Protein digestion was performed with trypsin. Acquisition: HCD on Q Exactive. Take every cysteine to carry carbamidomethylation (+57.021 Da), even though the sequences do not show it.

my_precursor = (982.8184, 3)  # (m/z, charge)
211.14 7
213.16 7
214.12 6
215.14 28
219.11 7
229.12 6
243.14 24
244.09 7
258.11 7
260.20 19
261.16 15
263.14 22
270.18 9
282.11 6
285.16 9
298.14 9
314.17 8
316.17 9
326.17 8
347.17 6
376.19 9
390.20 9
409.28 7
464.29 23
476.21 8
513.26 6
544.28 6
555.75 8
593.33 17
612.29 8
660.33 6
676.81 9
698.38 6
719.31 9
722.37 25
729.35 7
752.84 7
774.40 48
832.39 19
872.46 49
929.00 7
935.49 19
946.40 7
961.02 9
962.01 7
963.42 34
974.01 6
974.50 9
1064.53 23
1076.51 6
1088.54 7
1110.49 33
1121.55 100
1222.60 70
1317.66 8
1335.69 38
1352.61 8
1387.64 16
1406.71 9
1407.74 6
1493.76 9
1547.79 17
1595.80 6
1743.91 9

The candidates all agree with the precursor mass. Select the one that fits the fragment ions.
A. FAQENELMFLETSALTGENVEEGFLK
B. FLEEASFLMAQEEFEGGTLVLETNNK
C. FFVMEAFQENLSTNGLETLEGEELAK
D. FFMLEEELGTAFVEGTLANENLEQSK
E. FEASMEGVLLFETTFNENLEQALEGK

A: FAQENELMFLETSALTGENVEEGFLK.

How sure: 0.99
What each peak is: 214.12: int NV | 215.14: int LT | 219.11: b2 | 229.12: int VE | 243.14: int EL | 244.09: int EN | 258.11: int QE | 260.20: y2 | 261.16: int FL | 347.17: b3 | 390.20: int FLE | 464.29: y4 | 476.21: b4 | 593.33: y5 | 719.31: b6 | 722.37: y6 | 832.39: b7 | 935.49: y8 | 946.40: b8-NH3 | 963.42: b8 | 1064.53: y9 | 1110.49: b9 | 1121.55: y10 | 1222.60: y11 | 1317.66: y12-H2O | 1335.69: y12 | 1352.61: b11 | 1406.71: y13 | 1493.76: y14